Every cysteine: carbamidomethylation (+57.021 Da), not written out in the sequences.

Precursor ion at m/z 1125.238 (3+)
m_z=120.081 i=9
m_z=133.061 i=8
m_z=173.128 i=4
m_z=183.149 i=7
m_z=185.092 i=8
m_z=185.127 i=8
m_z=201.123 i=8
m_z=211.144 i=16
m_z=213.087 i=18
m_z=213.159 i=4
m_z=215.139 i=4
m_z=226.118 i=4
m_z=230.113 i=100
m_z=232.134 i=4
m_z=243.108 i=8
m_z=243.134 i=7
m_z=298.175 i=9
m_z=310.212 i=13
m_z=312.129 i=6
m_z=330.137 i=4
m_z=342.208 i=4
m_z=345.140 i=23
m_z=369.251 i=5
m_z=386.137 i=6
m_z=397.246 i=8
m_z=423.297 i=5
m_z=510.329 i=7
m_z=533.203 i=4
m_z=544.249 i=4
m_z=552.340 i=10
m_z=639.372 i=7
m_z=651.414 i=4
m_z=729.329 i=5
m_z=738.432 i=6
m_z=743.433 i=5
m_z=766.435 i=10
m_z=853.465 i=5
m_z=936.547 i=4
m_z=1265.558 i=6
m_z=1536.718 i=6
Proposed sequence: GGLGGGYGGASGM[Oxidation]GGITAVTVNQSLLSPLVLEVDPN
Match probability: 0.60
Observed mass: 3372.692 Da
Fragment annotation: [(133.061, "y1+"), (230.113, "y2+"), (345.140, "y3+"), (1265.558, "b16+"), (1536.718, "b19+"), (213.087, "y2-NH3+"), (544.249, "b7-H2O+"), (729.329, "b10-H2O+"), (173.128, "internal-VT-CO"), (183.149, "internal-PL-CO"), (185.092, "internal-SP"), (201.123, "internal-VT"), (211.144, "internal-PL"), (213.159, "internal-LV"), (215.139, "internal-IT"), (243.108, "internal-NQ"), (243.134, "internal-LE"), (298.175, "internal-LSP"), (310.212, "internal-PLV"), (397.246, "internal-SPLV"), (423.297, "internal-PLVL"), (552.340, "internal-PLVLE")]

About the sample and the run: Sample from Homo sapiens. Ions fragmented via HCD.